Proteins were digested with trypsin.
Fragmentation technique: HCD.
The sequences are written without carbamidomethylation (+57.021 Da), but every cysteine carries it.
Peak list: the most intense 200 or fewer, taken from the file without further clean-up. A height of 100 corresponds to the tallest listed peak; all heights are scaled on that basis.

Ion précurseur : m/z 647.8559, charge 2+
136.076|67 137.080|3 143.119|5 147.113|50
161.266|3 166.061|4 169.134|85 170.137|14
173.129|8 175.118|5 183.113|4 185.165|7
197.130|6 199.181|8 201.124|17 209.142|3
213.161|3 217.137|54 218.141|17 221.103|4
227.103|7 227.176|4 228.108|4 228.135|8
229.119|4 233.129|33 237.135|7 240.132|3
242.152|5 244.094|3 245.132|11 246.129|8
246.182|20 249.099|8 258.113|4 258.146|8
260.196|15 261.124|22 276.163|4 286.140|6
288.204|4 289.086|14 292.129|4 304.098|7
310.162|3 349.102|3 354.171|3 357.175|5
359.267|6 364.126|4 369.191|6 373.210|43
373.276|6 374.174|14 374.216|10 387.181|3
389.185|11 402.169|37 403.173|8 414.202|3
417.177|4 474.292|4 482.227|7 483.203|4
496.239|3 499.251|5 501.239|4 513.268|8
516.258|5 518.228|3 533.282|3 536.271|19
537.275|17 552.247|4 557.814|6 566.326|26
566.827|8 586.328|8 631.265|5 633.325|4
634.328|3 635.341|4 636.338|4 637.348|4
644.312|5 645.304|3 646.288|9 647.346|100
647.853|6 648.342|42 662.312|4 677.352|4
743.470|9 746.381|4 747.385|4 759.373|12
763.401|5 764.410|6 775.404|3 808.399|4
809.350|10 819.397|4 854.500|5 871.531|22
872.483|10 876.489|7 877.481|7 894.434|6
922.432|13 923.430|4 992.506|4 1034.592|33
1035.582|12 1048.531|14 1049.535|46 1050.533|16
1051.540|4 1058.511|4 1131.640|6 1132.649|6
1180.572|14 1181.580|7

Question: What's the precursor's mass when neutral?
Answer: Result 1293.697 Da; calc: (m/z − 1.00728) × 2.

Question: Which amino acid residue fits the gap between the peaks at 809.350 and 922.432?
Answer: With a residue mass of 113.084, leucine or isoleucine (L/I) matches the gap of 113.082.

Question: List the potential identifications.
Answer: YPYQEQIIIK
Confidence in the match: 0.99
Competing matches: none close

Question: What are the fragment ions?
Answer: 136.076 = Y immonium | 137.080 = Y immonium 13C | 147.113 = y1 | 233.129 = a2 | 260.196 = y2 | 261.124 = b2 | 389.185 = int PYQ | 499.251 = int QEQI | 518.228 = int PYQE | 552.247 = b4 | 557.814 = y9-17^2+ | 566.326 = y9^2+ | 566.827 = y9^2+ 13C | 646.288 = int PYQEQ | 647.853 = prec^2+ | 743.470 = y6 | 759.373 = int PYQEQI | 809.350 = b6 | 854.500 = y7-17 | 871.531 = y7 | 894.434 = a7 | 922.432 = b7 | 923.430 = b7 13C | 1034.592 = y8 | 1131.640 = y9 | 1132.649 = y9 13C
Likely co-fragmented peptide: LMGDIQVYPEK/2 at m/z 646.83, with 245.132 = b2 | 373.210 = y3 | 536.271 = y4 | 635.341 = y5 | 763.401 = y6 | 876.489 = y7 | 1048.531 = y9